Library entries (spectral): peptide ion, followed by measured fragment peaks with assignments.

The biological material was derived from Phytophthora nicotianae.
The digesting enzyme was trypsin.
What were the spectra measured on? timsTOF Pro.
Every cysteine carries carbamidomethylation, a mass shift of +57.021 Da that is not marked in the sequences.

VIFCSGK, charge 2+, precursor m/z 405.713
291.1710=42 (y_3)
304.1340=21
374.2290=23
377.2140=23
395.2290=22
434.1700=35 (y_4-NH3)
441.2560=24
448.2800=28
451.2000=117 (y_4)
452.2090=22
468.2320=24
480.2600=37
504.2970=31
508.2880=37
518.3010=24
525.2190=24
534.2650=32
535.3270=35
545.3660=26
546.2990=41
550.2280=22
561.1980=21
563.3260=130
569.2320=21
582.3140=36
585.3430=42
588.3500=31
598.2670=1000 (y_5)
605.3720=217
607.3860=26
650.3480=75
662.3240=27
664.3870=23
674.3550=38
710.3880=207
711.3610=535 (y_6)
737.3890=23
751.4700=22
905.3450=33
995.5420=25
Estimated probability: 0.98

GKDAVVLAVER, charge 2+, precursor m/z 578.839
283.1400=16 (b_3-H2O)
301.1540=37 (b_3)
304.1540=11
343.1640=19
372.1930=71 (b_4)
383.2780=10
403.2330=21 (y_3)
442.2300=14
443.2610=32
453.2500=20 (b_5-H2O)
471.2610=81 (b_5)
474.2700=81 (y_4)
542.3310=24 (a_6)
569.8070=26
570.3300=85 (b_6)
570.8200=12
587.3560=222 (y_5)
589.3560=13
605.2810=14
655.4370=10
668.4150=15 (y_6-H2O)
669.3560=12
683.4140=67 (b_7)
686.4240=530 (y_6)
754.4550=24 (b_8)
768.3730=16
785.4930=275 (y_7)
800.4180=26
829.4530=13
853.5240=16 (b_9)
856.5280=268 (y_8)
927.4440=15
954.5240=13 (y_9-NH3)
970.5020=11
971.5570=487 (y_9)
1006.3960=28
1093.6169=16
1099.6600=64 (y_10)
1121.6400=30
1156.6740=1000 (parent)
Estimated probability: 0.99

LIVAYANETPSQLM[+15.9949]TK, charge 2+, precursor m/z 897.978
326.2440=39 (b_3)
397.2850=50 (b_4)
508.2800=40 (y_4)
532.3080=62
560.3450=43 (b_5)
631.3830=142 (b_6)
636.3410=39 (y_5)
700.4320=37
723.3580=58 (y_6)
776.4060=35
793.4310=36
811.3640=60
812.4510=36
820.4230=456 (y_7)
839.2440=44
874.4630=157 (b_8)
890.4480=156
899.9550=102
900.4710=34
921.4740=167 (y_8)
958.5140=78
969.4280=37
971.9630=44
975.5180=150 (b_9)
1050.5100=125 (y_9)
1149.5160=42
1164.5560=105 (y_10)
1235.5990=204 (y_11)
1369.7440=168
1398.6370=33 (y_12)
1400.6720=64
1453.6340=43
1469.6990=46 (y_13)
1568.7520=226 (y_14)
1594.6520=55
1759.8030=39
1760.8060=73
1776.9041=256
1794.9250=1000 (parent)
2426.1270=121
Estimated probability: 0.99